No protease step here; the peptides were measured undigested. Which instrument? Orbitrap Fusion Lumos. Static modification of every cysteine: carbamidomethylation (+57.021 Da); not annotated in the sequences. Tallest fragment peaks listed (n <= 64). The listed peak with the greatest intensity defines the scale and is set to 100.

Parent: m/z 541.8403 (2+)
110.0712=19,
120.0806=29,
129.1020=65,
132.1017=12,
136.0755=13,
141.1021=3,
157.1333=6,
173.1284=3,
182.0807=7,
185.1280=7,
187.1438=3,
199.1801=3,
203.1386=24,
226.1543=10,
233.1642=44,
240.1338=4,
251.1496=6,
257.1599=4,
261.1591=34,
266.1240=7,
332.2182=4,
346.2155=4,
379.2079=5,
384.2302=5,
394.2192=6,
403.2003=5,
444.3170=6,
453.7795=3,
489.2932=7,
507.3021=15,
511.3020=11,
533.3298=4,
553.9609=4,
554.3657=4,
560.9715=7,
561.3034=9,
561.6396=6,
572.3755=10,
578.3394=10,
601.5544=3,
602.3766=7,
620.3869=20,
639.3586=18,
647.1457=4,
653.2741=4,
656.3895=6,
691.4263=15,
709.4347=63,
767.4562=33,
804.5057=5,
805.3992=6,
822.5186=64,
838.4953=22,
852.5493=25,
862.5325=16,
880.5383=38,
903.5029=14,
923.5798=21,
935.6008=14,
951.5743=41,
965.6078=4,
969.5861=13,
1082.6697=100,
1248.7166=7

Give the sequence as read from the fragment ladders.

The precursor has m/z 541.8403 and charge 2+, which gives a neutral mass of 1081.666 Da.

From the C-terminus, the y series, with water plus one proton (19.018) as its origin:
y1 132.1017: +113.0839 = L/I
y2 203.1386: +71.0369 = A
y4 444.3170: +241.1784 = a mass that would fit K + L/I
y5 572.3755: +128.0585 = Q
y6 709.4347: +137.0592 = H
y7 822.5186: +113.0839 = L/I
y8 935.6008: +113.0822 = L/I
Delta (MH+ - last y): 147.07 = F

Reading from the N-terminal end, the b series starts at a proton (1.007):
b2 261.1591: +260.1518 = a mass that would fit F + L/I
b4 511.3020: +250.1429 = a mass that would fit H + L/I
b5 639.3586: +128.0566 = Q
b6 767.4562: +128.0976 = K
b7 880.5383: +113.0821 = L/I
b8 951.5743: +71.0360 = A
Whole peptide (MH+, less water) minus the last b ion: 113.09 = L/I

The peptide in the match is FLLHQKIAL, at 1081.665 Da by calculation. Note that the steps do not separate L from I.

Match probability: 0.99
Annotated peaks: 110.07 is imm H, 120.08 is imm F, 132.10 is y1, 185.13 is y2-H2O, 203.14 is y2, 233.16 is a2, 251.15 is internal LH, 257.16 is internal QK, 261.16 is b2, 266.12 is internal HQ, 379.21 is internal LHQ, 384.23 is b6^2, 394.22 is internal HQK, 444.32 is y4, 507.30 is internal LHQK, 511.30 is b4, 533.33 is p-NH3^2, 572.38 is y5, 639.36 is b5, 709.43 is y6, 767.46 is b6, 822.52 is y7, 852.55 is a7, 862.53 is b7-H2O, 880.54 is b7, 923.58 is a8, 935.60 is y8, 951.57 is b8, 1082.67 is p